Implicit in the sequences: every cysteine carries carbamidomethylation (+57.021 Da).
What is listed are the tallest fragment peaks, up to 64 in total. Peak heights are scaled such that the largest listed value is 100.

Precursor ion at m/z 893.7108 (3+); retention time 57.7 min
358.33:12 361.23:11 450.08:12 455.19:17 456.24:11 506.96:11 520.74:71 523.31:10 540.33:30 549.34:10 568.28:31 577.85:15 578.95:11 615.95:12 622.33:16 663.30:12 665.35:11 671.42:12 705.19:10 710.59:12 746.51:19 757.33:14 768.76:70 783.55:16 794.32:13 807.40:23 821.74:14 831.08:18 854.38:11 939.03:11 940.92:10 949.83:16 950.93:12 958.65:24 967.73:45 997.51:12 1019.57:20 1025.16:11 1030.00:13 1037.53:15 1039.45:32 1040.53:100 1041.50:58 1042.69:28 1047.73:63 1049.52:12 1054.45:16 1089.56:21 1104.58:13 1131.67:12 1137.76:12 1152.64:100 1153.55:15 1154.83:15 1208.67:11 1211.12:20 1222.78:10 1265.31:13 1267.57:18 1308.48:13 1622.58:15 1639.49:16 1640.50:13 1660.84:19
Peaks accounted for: {"y4+": 523.31, "y6+ +IF": 783.55, "y8+ +PC": 1040.53, "y8++": 520.74, "y9+ +N": 1154.83, "y9++": 577.85, "y14+": 1660.84, "y14++": 831.08, "y16++ +TN[Deamidated]": 939.03, "y17++ +G": 967.73, "y18++ +C": 1047.73, "y20++ +PI": 1152.64, "y20+++": 768.76, "y21+++ +D": 807.40, "b6+": 746.51, "b9+ +GTN[Deamidated]": 1019.57, "y10-NH3+": 1208.67, "b3-H2O+": 358.33, "b5-H2O+": 568.28, "y8+ iso1": 1041.50}
Proposed sequence: EMDPICGTN[Deamidated]GKSYANPCIFCSEK
Probability: 85%
Precursor mass error: -0.6 ppm
Bond coverage: 10 of 22

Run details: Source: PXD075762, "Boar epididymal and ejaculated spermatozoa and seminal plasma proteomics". The sample was prepared from Sus scrofa domesticus. Sample details: strain: Pietrain; material: ejaculated spermatozoa; health: mature fertile; fraction: gel band 19; extract: SDS extraction, SDS-PAGE in-gel tryptic digest. Digestion enzyme: trypsin. MS/MS on LTQ Orbitrap Velos, fragmentation by CID. MS2 resolution: low (0.5 m/z tolerance).